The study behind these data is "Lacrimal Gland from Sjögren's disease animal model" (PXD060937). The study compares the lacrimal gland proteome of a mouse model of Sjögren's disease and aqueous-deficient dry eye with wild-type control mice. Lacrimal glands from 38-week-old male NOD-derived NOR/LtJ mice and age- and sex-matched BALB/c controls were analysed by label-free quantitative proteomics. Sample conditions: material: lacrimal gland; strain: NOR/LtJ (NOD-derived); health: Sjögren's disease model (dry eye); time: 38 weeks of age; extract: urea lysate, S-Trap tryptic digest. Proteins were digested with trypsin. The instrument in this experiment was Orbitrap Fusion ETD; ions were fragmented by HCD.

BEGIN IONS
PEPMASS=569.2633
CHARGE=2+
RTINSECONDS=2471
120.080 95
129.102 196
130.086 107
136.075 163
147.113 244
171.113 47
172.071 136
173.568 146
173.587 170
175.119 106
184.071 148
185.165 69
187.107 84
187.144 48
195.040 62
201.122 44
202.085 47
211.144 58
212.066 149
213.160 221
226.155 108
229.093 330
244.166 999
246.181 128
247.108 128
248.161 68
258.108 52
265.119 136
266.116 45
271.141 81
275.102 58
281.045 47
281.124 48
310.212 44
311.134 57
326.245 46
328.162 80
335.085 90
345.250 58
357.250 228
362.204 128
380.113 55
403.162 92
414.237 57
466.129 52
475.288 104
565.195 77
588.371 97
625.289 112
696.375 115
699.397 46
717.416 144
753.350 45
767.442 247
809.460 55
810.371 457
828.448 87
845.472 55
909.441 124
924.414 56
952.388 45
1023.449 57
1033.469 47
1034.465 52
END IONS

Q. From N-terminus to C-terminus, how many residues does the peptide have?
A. Residue count: 10.

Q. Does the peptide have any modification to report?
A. Yes, specifically methylthio (MMTS) blocking on C6.

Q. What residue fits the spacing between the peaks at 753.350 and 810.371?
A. The gap comes to 57.021. The residue that fits is glycine (G), residue mass 57.021.

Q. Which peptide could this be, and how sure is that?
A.
1. NNVGQC[+45.9877]MVVK (confidence 99%)

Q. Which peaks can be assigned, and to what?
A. {"129.102": "y1-H2O", "130.086": "y1-NH3", "147.113": "y1", "212.066": "b2-NH3", "229.093": "b2", "246.181": "y2", "271.141": "internal NVG", "311.134": "b3-NH3", "328.162": "b3", "335.085": "internal GQC[+45.9877]", "345.250": "y3", "380.113": "internal C[+45.9877]MV", "625.289": "y5", "753.350": "y6", "810.371": "y7", "909.441": "y8"}

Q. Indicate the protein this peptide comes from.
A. Prolactin-induced protein (Sval2, Q99N75), residues 59 to 68.